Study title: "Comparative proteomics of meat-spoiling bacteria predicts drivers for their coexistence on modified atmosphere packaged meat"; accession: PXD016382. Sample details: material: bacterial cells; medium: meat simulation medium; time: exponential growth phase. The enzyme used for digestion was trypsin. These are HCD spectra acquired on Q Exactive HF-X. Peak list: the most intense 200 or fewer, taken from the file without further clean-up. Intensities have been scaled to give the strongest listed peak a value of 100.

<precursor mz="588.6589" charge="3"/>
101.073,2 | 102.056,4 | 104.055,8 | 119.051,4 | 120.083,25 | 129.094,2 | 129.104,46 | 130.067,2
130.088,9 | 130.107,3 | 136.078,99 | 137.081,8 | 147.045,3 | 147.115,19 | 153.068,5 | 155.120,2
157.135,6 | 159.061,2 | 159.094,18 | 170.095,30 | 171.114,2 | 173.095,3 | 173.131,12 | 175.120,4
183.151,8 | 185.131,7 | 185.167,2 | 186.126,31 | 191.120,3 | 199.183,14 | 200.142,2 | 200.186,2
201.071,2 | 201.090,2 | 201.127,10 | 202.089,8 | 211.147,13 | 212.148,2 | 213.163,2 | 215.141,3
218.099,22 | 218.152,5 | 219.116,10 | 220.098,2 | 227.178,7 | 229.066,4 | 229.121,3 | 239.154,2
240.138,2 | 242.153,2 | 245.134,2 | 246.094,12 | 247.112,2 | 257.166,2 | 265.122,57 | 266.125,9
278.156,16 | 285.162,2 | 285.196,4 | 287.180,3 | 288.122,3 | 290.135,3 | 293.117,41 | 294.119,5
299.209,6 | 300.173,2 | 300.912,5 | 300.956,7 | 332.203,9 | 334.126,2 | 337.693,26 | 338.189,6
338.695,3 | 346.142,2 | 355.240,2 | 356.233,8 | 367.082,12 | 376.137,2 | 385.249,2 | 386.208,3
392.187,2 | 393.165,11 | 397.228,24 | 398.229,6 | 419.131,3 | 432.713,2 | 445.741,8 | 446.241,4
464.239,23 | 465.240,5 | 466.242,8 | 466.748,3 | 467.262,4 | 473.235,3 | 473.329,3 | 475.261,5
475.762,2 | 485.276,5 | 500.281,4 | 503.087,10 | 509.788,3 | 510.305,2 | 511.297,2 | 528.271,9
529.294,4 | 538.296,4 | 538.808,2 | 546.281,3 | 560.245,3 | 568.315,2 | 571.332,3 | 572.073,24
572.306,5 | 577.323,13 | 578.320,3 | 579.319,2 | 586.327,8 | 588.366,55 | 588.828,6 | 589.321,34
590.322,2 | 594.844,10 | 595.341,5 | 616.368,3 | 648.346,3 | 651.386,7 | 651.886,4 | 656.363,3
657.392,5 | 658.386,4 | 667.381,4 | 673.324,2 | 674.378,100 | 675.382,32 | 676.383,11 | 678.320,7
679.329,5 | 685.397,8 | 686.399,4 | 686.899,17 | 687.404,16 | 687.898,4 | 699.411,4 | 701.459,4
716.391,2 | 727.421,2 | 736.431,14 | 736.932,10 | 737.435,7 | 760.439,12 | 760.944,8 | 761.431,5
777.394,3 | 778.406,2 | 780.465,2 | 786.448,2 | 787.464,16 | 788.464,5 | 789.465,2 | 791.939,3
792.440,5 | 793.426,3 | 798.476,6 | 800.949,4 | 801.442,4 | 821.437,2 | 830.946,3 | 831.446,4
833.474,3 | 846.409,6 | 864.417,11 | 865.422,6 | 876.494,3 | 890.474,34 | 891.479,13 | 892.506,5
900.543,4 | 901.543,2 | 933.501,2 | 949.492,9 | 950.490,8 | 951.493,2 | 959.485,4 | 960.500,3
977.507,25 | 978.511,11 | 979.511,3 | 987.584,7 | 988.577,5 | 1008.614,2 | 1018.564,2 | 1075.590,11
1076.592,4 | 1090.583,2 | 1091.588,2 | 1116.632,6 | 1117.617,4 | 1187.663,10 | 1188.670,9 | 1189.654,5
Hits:
* YEVGKAESLLPLWMK: 99%
PTMs: none | Precursor mass error: +12.5 ppm | Matched intensity: 56% | Bonds covered: 14 of 14 | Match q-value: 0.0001 | Protein: 23S rRNA (Uracil(1939)-C(5))-methyltransferase RlmD (rlmD, A0AAW9K162) | Location: 364-378 | Taxon: Carnobacterium maltaromaticum | Order not shown by the fragments: none
Interpreted peaks: 102.056 = E immonium, 104.055 = M immonium, 129.104 = y1-H2O, 130.088 = y1-NH3, 130.107 = y1-H2O iso1, 136.078 = Y immonium, 137.081 = Y immonium iso1, 147.115 = y1, 159.094 = W immonium, 173.095 = internal AE-CO, 173.131 = internal SL-CO, 183.151 = internal LP-CO, 186.126 = internal GK, 199.183 = internal LL-CO, 200.142 = internal KA, 200.186 = internal LL-CO iso1, 201.090 = internal AE, 201.127 = internal SL, 211.147 = internal LP, 212.148 = internal LP iso1, 227.178 = internal LL, 229.121 = internal EV, 257.166 = internal GKA, 265.122 = a2, 266.125 = a2 iso1, 278.156 = y2, 285.196 = internal VGK, 288.122 = internal AES, 293.117 = b2, 294.119 = b2 iso1, 300.173 = internal LW, 337.693 = y5++, 356.233 = internal VGKA, 386.208 = internal GKAE, 392.187 = b3, 397.228 = internal PLW, 398.229 = internal PLW iso1, 432.713 = b8++, 464.239 = y3, 465.240 = y3 iso1, 528.271 = internal PLWM, 577.323 = y4, 648.346 = b6, 658.386 = y11++, 674.378 = y5, 675.382 = y5 iso1, 676.383 = y5 iso2, 686.899 = y12++, 687.404 = y12++ iso1, 727.421 = y13-H2O++, 736.431 = y13++, 736.932 = y13++ iso1, 737.435 = y13++ iso2, 777.394 = b7, 787.464 = y6, 788.464 = y6 iso1, 789.465 = y6 iso2, 791.939 = y14-H2O++, 792.440 = y14-NH3++, 800.949 = y14++, 846.409 = b8-H2O, 864.417 = b8, 865.422 = b8 iso1, 900.543 = y7, 901.543 = y7 iso1, 959.485 = b9-H2O, 977.507 = b9, 978.511 = b9 iso1, 979.511 = b9 iso2, 987.584 = y8, 1090.583 = b10, 1091.588 = b10 iso1, 1116.632 = y9, 1187.663 = y10, 1188.670 = y10 iso1